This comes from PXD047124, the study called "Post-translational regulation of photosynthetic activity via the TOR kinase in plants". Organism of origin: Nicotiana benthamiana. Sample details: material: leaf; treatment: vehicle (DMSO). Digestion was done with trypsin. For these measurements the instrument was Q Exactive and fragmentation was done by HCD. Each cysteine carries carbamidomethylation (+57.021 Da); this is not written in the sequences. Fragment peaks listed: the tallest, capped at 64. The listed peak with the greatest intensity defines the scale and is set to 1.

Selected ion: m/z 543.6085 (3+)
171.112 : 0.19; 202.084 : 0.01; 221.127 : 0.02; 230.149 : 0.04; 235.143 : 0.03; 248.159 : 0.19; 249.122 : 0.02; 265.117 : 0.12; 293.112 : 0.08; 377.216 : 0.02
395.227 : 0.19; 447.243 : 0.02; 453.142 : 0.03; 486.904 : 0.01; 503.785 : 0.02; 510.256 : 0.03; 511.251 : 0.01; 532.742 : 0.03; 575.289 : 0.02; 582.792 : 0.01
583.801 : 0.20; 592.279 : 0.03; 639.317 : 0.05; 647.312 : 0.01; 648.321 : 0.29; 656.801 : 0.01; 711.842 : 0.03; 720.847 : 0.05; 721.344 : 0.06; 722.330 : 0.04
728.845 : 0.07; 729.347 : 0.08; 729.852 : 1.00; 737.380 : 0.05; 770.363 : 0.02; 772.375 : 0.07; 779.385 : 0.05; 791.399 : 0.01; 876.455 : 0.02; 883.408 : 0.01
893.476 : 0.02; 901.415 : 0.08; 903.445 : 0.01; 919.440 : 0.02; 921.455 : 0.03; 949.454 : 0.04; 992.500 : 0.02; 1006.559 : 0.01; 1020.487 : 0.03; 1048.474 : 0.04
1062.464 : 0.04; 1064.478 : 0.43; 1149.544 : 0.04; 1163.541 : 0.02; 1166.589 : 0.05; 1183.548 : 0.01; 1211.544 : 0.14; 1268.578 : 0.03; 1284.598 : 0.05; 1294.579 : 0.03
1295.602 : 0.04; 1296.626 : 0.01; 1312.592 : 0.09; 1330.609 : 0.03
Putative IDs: {"AVYECLRGGLDFTK": 0.99}
Modified residues: only the fixed ones; Theoretical neutral mass: 1627.8028 Da; Intensity explained: 64%; Bonds covered: 11 of 13; Neutral mass: 1627.804 Da
Fragment assignments:
171.112 : 0.19 <b2>; 202.084 : 0.01 <unassigned>; 221.127 : 0.02 <internal-FT-CO>; 230.149 : 0.04 <y2-H2O>; 235.143 : 0.03 <unassigned>; 248.159 : 0.19 <y2>; 249.122 : 0.02 <internal-FT>; 265.117 : 0.12 <internal-YE-CO>; 293.112 : 0.08 <internal-YE>; 377.216 : 0.02 <y3-H2O>
395.227 : 0.19 <y3>; 447.243 : 0.02 <y8^2>; 453.142 : 0.03 <internal-YEC>; 486.904 : 0.01 <y12^3>; 503.785 : 0.02 <y9^2>; 510.256 : 0.03 <y4>; 511.251 : 0.01 <unassigned>; 532.742 : 0.03 <unassigned>; 575.289 : 0.02 <y10-NH3^2>; 582.792 : 0.01 <unassigned>
583.801 : 0.20 <y10^2>; 592.279 : 0.03 <unassigned>; 639.317 : 0.05 <y11-H2O^2>; 647.312 : 0.01 <unassigned>; 648.321 : 0.29 <y11^2>; 656.801 : 0.01 <unassigned>; 711.842 : 0.03 <unassigned>; 720.847 : 0.05 <y12-H2O^2>; 721.344 : 0.06 <y12-NH3^2>; 722.330 : 0.04 <unassigned>
728.845 : 0.07 <unassigned>; 729.347 : 0.08 <unassigned>; 729.852 : 1.00 <y12^2>; 737.380 : 0.05 <y7>; 770.363 : 0.02 <unassigned>; 772.375 : 0.07 <unassigned>; 779.385 : 0.05 <y13^2>; 791.399 : 0.01 <unassigned>; 876.455 : 0.02 <y8-NH3>; 883.408 : 0.01 <unassigned>
893.476 : 0.02 <y8>; 901.415 : 0.08 <unassigned>; 903.445 : 0.01 <unassigned>; 919.440 : 0.02 <unassigned>; 921.455 : 0.03 <a8>; 949.454 : 0.04 <b8>; 992.500 : 0.02 <unassigned>; 1006.559 : 0.01 <y9>; 1020.487 : 0.03 <unassigned>; 1048.474 : 0.04 <unassigned>
1062.464 : 0.04 <unassigned>; 1064.478 : 0.43 <unassigned>; 1149.544 : 0.04 <unassigned>; 1163.541 : 0.02 <unassigned>; 1166.589 : 0.05 <y10>; 1183.548 : 0.01 <unassigned>; 1211.544 : 0.14 <unassigned>; 1268.578 : 0.03 <unassigned>; 1284.598 : 0.05 <unassigned>; 1294.579 : 0.03 <unassigned>
1295.602 : 0.04 <unassigned>; 1296.626 : 0.01 <unassigned>; 1312.592 : 0.09 <unassigned>; 1330.609 : 0.03 <unassigned>